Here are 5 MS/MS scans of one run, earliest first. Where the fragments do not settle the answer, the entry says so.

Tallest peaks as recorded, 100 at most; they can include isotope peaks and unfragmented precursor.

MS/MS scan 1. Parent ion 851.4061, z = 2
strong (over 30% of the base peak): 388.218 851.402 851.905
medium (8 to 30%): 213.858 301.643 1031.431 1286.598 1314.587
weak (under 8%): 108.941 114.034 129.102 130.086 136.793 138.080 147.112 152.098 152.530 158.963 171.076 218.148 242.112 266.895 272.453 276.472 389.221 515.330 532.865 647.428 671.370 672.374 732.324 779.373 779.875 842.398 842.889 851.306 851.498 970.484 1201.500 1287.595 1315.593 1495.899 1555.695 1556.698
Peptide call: GSTGESGRP[+15.9949]GEP[+15.9949]GLP[+15.9949]GAK (confidence 0.40)
Measured neutral mass: 1700.798 Da
Marked peaks: 129.10 is y1-H2O+ | 130.09 is y1-NH3+ | 147.11 is y1+ | 171.08 is int P[+15.9949]G | 218.15 is y2+ | 242.11 is int P[+15.9949]GA | 388.22 is y4+ | 389.22 is y4+ isotope | 671.37 is y7+ | 672.37 is y7+ isotope | 732.32 is b8+ | 779.37 is y16++ | 779.88 is y16++ isotope | 842.40 is parent-H2O++ | 842.89 is parent-NH3++ | 851.40 is parent++ | 851.91 is parent++ isotope | 970.48 is y10+ | 1031.43 is b11+ | 1201.50 is b13+ | 1286.60 is a14+ | 1287.60 is a14+ isotope | 1314.59 is b14+ | 1315.59 is b14+ isotope | 1555.70 is b17+ | 1556.70 is b17+ isotope

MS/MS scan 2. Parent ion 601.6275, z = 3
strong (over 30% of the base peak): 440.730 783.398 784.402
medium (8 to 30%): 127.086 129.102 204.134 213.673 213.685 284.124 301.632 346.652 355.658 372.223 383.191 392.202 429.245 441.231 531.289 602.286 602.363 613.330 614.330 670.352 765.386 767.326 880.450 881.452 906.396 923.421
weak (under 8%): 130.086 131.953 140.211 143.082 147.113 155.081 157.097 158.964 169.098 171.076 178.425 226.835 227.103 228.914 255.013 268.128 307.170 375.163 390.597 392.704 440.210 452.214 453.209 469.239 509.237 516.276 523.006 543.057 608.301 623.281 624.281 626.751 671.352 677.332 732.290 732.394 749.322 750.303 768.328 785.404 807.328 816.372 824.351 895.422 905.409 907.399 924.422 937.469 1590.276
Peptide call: VGP[+15.9949]P[+15.9949]GPAGNSGPP[+15.9949]GPSGPAGK (confidence 0.70)
Measured neutral mass: 1801.861 Da
Marked peaks: 127.09 is int GP-CO | 129.10 is a2+ | 130.09 is y1-NH3+ | 143.08 is int GP[+15.9949]-CO | 147.11 is y1+ | 155.08 is int GP | 157.10 is b2+ | 169.10 is int PA | 171.08 is int GP[+15.9949] | 204.13 is y2+ | 227.10 is int P[+15.9949]P[+15.9949] | 268.13 is int P[+15.9949]GP | 284.12 is int GP[+15.9949]P[+15.9949] | 307.17 is y7++ | 372.22 is y4+ | 383.19 is b4+ | 392.20 is y9++ | 392.70 is y9++ isotope | 429.25 is y5+ | 440.21 is b5+ | 440.73 is y10++ | 441.23 is y10++ isotope | 452.21 is int P[+15.9949]P[+15.9949]GPA | 469.24 is y11++ | 509.24 is int P[+15.9949]P[+15.9949]GPAG | 516.28 is y6+ | 608.30 is b7+ | 613.33 is y7+ | 614.33 is y7+ isotope | 670.35 is y8+ | 671.35 is y8+ isotope | 765.39 is y9-H2O+ | 783.40 is y9+ | 784.40 is y9+ isotope | 785.40 is y9+ 2nd isotope | 880.45 is y10+ | 881.45 is y10+ isotope | 895.42 is a11+ | 905.41 is b11-H2O+ | 906.40 is b11-NH3+ | 907.40 is b11-NH3+ isotope | 923.42 is b11+ | 924.42 is b11+ isotope | 937.47 is y11+

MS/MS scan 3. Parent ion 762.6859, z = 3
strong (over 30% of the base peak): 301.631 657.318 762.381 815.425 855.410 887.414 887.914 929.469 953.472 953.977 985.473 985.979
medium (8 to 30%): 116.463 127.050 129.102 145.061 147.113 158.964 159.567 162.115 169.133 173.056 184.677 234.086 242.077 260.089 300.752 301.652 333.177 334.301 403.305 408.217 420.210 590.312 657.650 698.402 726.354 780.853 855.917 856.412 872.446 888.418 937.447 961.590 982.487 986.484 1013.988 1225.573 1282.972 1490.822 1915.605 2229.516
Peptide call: GDSGPVGRP[+15.9949]GEQGM[+15.9949]GGPQGLSGEK (confidence 0.70)
Measured neutral mass: 2285.036 Da
Marked peaks: 129.10 is y1-H2O+ | 145.06 is a2+ | 147.11 is y1+ | 173.06 is b2+ | 242.08 is b3-H2O+ | 260.09 is b3+ | 333.18 is y3+ | 408.22 is y8++ | 420.21 is y4+ | 590.31 is y6+ | 726.35 is b8+ | 780.85 is y16++ | 815.43 is y8+ | 855.41 is y18-CH4SO++ | 855.92 is y18-CH4SO++ isotope | 856.41 is y18-CH4SO++ 2nd isotope | 872.45 is y9+ | 887.41 is y18++ | 887.91 is y18++ isotope | 888.42 is y18++ 2nd isotope | 929.47 is y10+ | 953.47 is y20-CH4SO++ | 953.98 is y20-CH4SO++ isotope | 985.47 is y20++ | 985.98 is y20++ isotope | 986.48 is y20++ 2nd isotope | 1013.99 is y21++

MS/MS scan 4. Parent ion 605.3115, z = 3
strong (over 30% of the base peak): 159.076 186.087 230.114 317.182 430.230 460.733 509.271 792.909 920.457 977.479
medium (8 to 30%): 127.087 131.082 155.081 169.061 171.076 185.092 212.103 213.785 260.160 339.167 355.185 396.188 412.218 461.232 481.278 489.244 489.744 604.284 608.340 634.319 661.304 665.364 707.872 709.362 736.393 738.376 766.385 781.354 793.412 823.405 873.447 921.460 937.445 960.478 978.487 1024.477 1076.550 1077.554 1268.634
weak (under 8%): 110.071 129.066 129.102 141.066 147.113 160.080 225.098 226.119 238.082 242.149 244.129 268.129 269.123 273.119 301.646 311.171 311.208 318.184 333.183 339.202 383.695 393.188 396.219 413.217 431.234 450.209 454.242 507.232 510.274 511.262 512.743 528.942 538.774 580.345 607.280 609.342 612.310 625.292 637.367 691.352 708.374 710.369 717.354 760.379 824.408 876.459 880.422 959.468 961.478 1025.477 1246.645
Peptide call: TGAP[+15.9949]GPAGIVGPGGPTGHP[+15.9949]GK (confidence 0.90)
Modifications: oxidation on P4 and oxidation on P19
Measured neutral mass: 1812.913 Da
Residues the ladder does not order: T1-G2, P6-A7, P19-G20
Marked peaks: 110.07 is imm. H | 127.09 is int GP-CO | 129.07 is int GA | 129.10 is y1-H2O+ | 131.08 is a2+ | 141.07 is b2-H2O+ | 147.11 is y1+ | 155.08 is int GP | 159.08 is b2+ | 160.08 is b2+ isotope | 171.08 is int P[+15.9949]G | 185.09 is int AP[+15.9949] | 212.10 is b3-H2O+ | 226.12 is int GPA | 230.11 is b3+ | 242.15 is int AGI | 268.13 is int P[+15.9949]GP | 269.12 is int GPGG | 311.17 is int VGPG | 317.18 is y3+ | 318.18 is y3+ isotope | 339.17 is int AP[+15.9949]GP | 339.20 is int PAGI | 355.19 is y7++ | 383.70 is y8++ | 393.19 is int PTGH | 396.19 is int P[+15.9949]GPAG | 454.24 is y4+ | 460.73 is y10++ | 461.23 is y10++ isotope | 489.24 is y11++ | 489.74 is y11++ isotope | 509.27 is int P[+15.9949]GPAGI | 510.27 is int P[+15.9949]GPAGI isotope | 511.26 is y5+ | 528.94 is y18+++ | 538.77 is y12++ | 607.28 is b8-H2O+ | 612.31 is y6+ | 625.29 is b8+ | 691.35 is y7-H2O+ | 707.87 is y16++ | 708.37 is y16++ isotope | 709.36 is y7+ | 710.37 is y7+ isotope | 736.39 is y17++ | 738.38 is b9+ | 766.39 is y8+ | 792.91 is y18++ | 793.41 is y18++ isotope | 823.41 is y9+ | 824.41 is y9+ isotope | 876.46 is b11-H2O+ | 920.46 is y10+ | 921.46 is y10+ isotope | 959.47 is y11-H2O+ | 977.48 is y11+ | 978.49 is y11+ isotope | 1076.55 is y12+ | 1077.55 is y12+ isotope | 1246.65 is y14+

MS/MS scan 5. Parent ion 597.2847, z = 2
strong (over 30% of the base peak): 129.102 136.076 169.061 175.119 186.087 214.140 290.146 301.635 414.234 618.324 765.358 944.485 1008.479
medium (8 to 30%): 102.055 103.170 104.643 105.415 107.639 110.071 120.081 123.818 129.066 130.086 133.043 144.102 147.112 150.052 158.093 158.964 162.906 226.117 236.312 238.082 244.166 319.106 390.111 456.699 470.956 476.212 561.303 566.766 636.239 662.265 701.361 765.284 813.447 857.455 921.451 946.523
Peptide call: GQSGVM[+15.9949]GFP[+15.9949]GPK (confidence 0.75)
Measured neutral mass: 1192.555 Da
Marked peaks: 120.08 is imm. F | 129.10 is y1-H2O+ | 130.09 is y1-NH3+ | 147.11 is y1+ | 158.09 is a2+ | 169.06 is b2-NH3+ | 186.09 is b2+ | 244.17 is y2+ | 414.23 is y4+ | 561.30 is y5+ | 618.32 is y6+ | 701.36 is y7-CH4SO+ | 765.36 is y7+ | 857.46 is y9-CH4SO+ | 921.45 is y9+ | 944.49 is y10-CH4SO+ | 1008.48 is y10+

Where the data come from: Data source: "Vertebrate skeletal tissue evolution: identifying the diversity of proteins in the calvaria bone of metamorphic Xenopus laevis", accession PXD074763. Taxonomy: Xenopus laevis. The study characterises the protein composition of calvaria (frontoparietal) bone from metamorphic Xenopus laevis tadpoles, to compare variation between sister proteins produced by gene duplication. Bone matrix proteins were extracted sequentially with guanidine (E1) and then EDTA (E2) and analysed by shotgun proteomics. Digestion of the proteins employed trypsin. The instrument was Q Exactive HF-X, and the fragmentation method was HCD.